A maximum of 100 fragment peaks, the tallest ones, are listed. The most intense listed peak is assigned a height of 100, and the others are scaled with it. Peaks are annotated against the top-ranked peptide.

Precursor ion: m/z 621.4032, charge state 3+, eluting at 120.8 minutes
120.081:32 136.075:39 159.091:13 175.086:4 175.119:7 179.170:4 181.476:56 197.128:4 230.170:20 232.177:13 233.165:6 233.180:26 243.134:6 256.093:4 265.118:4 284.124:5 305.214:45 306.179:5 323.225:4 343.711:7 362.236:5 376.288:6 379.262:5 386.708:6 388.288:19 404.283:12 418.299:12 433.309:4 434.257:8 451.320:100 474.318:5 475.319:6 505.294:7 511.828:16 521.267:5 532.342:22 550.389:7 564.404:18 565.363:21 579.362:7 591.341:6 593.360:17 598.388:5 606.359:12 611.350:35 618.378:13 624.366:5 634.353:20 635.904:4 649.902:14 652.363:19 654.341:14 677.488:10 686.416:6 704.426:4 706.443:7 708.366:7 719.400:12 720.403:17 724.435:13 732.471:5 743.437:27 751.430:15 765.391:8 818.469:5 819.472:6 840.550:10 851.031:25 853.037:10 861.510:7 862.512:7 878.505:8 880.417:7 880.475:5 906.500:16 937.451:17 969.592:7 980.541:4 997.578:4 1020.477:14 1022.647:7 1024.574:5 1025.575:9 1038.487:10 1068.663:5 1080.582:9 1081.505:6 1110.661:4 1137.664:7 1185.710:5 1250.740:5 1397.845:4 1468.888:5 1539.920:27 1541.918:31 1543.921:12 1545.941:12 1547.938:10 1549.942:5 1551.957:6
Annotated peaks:
136.075	Imm-Y
305.214	whole tag
362.236	b_1
433.309	y_1-H2O
451.320	y_1
511.828	b_4(2+)
564.404	y_2
593.360	b_5(2+)
649.902	b_6(2+)
677.488	y_3
706.443	b_7(2+)
840.550	y_4
969.592	y_5
1022.647	b_4
1068.663	y_6
1185.710	b_5
Proposed peptide: [TMTpro]-GK[TMTpro]VEYLLK[TMTpro]
ID confidence: high
Mods: a TMTpro tag on the N-terminus, a TMTpro tag on K2 and a TMTpro tag on K8
Precursor mass error: +1.0 ppm
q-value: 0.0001

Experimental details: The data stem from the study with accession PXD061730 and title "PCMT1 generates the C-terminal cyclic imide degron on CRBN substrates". Species listed for the study: Homo sapiens and Mus musculus. Sample details: run type: fraction series; material: hippocampus; tmt channels: wild type and Crbn knockout mice (4 each); fraction: 7. Enzymatic digestion was performed using trypsin. Mass spectrometer Orbitrap Eclipse, fragmentation HCD.